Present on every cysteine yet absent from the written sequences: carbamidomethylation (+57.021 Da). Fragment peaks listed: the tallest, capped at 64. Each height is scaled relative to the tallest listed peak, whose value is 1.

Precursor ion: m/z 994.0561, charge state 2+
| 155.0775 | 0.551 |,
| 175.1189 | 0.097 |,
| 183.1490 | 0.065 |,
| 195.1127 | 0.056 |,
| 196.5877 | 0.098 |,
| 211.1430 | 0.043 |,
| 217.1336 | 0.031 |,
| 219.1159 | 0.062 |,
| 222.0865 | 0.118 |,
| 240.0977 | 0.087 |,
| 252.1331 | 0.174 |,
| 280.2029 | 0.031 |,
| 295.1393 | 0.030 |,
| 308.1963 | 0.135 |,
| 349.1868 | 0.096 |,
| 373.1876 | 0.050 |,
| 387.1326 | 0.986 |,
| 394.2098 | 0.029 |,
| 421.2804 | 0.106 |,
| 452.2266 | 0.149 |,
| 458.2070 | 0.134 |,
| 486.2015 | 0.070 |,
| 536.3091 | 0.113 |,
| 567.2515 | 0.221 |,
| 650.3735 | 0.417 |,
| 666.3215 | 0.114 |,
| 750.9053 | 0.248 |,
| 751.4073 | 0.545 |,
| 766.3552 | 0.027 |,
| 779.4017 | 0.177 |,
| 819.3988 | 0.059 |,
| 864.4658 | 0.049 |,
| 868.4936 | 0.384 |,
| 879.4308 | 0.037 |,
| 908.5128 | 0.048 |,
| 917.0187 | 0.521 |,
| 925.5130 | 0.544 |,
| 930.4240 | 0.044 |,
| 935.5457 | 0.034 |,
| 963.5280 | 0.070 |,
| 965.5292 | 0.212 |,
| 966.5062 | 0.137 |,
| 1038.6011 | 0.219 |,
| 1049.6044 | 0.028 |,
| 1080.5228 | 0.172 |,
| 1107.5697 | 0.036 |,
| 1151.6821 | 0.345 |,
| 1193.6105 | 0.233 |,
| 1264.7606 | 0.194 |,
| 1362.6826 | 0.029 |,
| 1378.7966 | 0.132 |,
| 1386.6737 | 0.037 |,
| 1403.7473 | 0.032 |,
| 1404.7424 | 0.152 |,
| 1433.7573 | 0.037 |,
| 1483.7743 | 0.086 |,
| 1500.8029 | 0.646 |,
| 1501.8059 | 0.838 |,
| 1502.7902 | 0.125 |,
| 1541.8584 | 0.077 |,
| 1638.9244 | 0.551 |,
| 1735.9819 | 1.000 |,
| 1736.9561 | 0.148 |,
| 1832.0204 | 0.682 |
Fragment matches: 175.1189 (y1), 925.5130 (y7), 1038.6011 (y8), 1151.6821 (y9), 1264.7606 (y10), 1378.7966 (y11), 1541.8584 (y12), 1638.9244 (y13), 1735.9819 (y14), 868.4936 (y14²⁺), 917.0187 (y15²⁺), 252.1331 (b3), 349.1868 (b4), 908.5128 (y15-NH3²⁺), 819.3988 (b8-NH3), 666.3215 (internal PPPPYN), 751.4073 (internal PIITYY)
Ranking:
1. GPPPPYNLLLPIITYYR (0.99)
Modified residues: none; Elemental formula: C98H147N21O23; Monoisotopic mass: 1986.0979 Da; Precursor error: -0.1 ppm; Matched intensity: 39%; Bonds covered: 10 of 16; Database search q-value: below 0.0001; Neutral mass: 1986.098 Da; Order taken from the database: G1-P2, P11-Y16

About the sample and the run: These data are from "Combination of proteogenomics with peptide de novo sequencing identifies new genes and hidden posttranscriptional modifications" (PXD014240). Sample source (organism): Sordaria macrospora. Recorded for this sample: strain: R19027 (wild type); genotype: wild type; genome: PRJNA391581; material: mycelium; time: 7 days; medium: BMM liquid medium; method: trypsin digestion, pH 8. Proteolysis was carried out with trypsin.